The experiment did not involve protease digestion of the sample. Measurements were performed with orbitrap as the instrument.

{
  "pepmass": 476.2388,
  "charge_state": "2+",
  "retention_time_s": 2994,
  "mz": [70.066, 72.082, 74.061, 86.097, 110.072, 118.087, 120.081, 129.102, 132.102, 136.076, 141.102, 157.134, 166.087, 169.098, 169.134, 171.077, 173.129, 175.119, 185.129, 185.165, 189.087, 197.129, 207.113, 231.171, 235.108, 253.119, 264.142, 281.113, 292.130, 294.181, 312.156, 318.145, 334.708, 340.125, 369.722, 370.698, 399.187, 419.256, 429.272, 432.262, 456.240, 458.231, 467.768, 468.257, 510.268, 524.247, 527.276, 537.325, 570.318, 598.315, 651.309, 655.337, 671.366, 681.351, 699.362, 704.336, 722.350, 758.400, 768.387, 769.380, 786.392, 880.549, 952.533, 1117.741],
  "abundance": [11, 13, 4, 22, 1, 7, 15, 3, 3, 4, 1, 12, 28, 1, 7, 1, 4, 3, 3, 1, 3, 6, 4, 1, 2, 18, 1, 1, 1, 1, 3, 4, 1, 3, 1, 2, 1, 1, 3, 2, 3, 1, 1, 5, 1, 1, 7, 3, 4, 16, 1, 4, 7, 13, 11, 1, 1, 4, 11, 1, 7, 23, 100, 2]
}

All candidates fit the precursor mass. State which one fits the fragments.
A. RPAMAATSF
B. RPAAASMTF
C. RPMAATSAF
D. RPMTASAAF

It's A: RPAMAATSF. Compare the matched b and y ions: 8 for A, 2 for B, 5 for C and 2 for D.

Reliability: very high
Fragment assignments: y1 = 166.087, y2 = 253.119, b4 = 456.240, b5 = 527.276, b5²⁺ = 264.142, b6 = 598.315, b7 = 699.362, b8 = 786.392, y2-H2O = 235.108, b7-H2O = 681.351, b8-H2O = 768.387, a6 = 570.318, a7 = 671.366, a8 = 758.400, immonium P = 70.066, immonium T = 74.061, immonium F = 120.081